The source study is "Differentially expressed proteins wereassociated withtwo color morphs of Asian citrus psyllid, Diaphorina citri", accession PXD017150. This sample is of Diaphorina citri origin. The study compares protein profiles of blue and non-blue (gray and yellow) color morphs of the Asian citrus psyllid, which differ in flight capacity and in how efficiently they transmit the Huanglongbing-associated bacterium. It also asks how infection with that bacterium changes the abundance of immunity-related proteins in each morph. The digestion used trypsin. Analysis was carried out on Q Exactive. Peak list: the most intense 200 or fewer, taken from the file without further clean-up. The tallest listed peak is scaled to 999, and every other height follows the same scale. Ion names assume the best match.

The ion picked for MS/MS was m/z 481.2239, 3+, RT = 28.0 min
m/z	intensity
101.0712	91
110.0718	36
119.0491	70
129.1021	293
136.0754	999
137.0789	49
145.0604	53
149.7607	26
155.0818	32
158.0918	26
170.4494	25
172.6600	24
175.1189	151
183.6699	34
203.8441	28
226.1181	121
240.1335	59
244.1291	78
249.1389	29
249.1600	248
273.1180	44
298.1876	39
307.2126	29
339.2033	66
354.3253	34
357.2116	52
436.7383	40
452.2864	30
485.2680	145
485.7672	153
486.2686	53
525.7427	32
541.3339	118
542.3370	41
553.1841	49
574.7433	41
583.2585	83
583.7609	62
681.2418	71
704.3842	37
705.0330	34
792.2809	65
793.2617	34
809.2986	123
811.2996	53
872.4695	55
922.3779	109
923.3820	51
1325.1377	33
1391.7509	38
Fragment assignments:
101.07,immonium Q
136.08,immonium Y
137.08,immonium Y 13C
158.09,y1-NH3
175.12,y1
244.13,internal DK
249.16,a2
273.12,y2-NH3
357.21,internal LDK
485.27,internal DKLQ
486.27,internal DKLQ 13C
525.74,y8 2+
553.18,y4
574.74,y9-NH3 2+
583.26,y9 2+
583.76,y9 2+ 13C
681.24,y5
792.28,y6-NH3
809.30,y6
922.38,y7
923.38,y7 13C
Matches:
* YLDKLQQC[Methylthio]NDR | very high, 99%
Formula: C59H96N18O20S2 | Monoisotopic mass: 1440.6490 Da | Precursor error: +0.6 ppm | Share of listed intensity explained: 61% | Bond coverage: 7 of 10 | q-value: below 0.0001 | Order not shown by the fragments: Y1-L2, C8-D10